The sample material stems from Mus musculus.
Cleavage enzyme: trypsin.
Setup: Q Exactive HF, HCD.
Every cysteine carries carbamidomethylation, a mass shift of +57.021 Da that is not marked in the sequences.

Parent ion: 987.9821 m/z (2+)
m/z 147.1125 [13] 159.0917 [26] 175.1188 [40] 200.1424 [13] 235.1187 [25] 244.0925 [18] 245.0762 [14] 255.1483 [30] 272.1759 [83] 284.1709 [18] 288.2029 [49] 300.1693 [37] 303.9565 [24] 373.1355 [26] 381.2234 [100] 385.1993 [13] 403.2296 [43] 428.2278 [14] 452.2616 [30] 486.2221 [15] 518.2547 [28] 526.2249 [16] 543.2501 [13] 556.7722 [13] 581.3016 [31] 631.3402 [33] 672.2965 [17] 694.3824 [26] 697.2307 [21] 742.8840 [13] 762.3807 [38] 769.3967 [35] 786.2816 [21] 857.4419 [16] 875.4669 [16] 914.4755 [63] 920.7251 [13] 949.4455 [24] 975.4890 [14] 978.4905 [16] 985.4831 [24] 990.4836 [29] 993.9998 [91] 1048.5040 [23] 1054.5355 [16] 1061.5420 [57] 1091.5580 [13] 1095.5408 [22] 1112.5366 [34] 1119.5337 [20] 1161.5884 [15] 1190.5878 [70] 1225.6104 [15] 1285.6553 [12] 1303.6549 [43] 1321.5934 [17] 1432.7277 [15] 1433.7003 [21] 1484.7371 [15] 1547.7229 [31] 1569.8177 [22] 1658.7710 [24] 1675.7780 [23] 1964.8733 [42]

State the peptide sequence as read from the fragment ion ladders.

At charge 2+, a precursor m/z of 987.9821 gives a neutral mass of 1973.950 Da.

y ions read from the C-terminal end; the starting point is water plus a proton (19.018):
y1 147.1125: +128.0947 = K
y2 284.1709: +137.0584 = H
y3 381.2234: +97.0525 = P
y4 452.2616: +71.0382 = A
y5 581.3016: +129.0400 = E
y6 694.3824: +113.0808 = L/I
y7 857.4419: +163.0595 = Y
y8 914.4755: +57.0336 = G
y9 1061.5420: +147.0665 = F
y10 1190.5878: +129.0458 = E
y11 1303.6549: +113.0671 = L/I
y13 1547.7229: +244.0680 = a gap that could be D + E
y14 1675.7780: +128.0551 = Q
Beyond the last y ion, up to the whole peptide (MH+): 299.18 = a gap that could be L/I + W

b series, read from the N-terminus, starting from a proton (1.007):
b2 300.1693: +299.1620 = a gap that could be L/I + W
b3 428.2278: +128.0585 = Q
b4 543.2501: +115.0223 = D
b5 672.2965: +129.0464 = E

These singly charged ions give only part of the sequence: <gap 299.1620>QDELEFGYLEAPHK. I and L are not distinguished.

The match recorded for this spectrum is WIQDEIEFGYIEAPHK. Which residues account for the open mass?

WI weighs 299.163, for the gap of 299.1620.
Its calculated mass is 1973.952 Da, and the precursor gives 1973.950.

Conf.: near certain
Fragment assignments: y3 381.2234 | a2 272.1759 | y10 1190.5878 | y8 914.4755 | y9 1061.5420 | y11 1303.6549 | b2 300.1693 | y13 1547.7229 | y5 581.3016 | y4 452.2616 | W immonium 159.0917 | y6 694.3824 | QDE internal 373.1355 | PH internal 235.1187 | y14-NH3 1658.7710 | y14 1675.7780 | y2 284.1709 | QD internal 244.0925 | b5 672.2965 | b4-NH3 526.2249 | y7 857.4419 | y12 1432.7277 | b3 428.2278 | DE internal 245.0762 | y1 147.1125 | b4 543.2501 | y11-H2O 1285.6553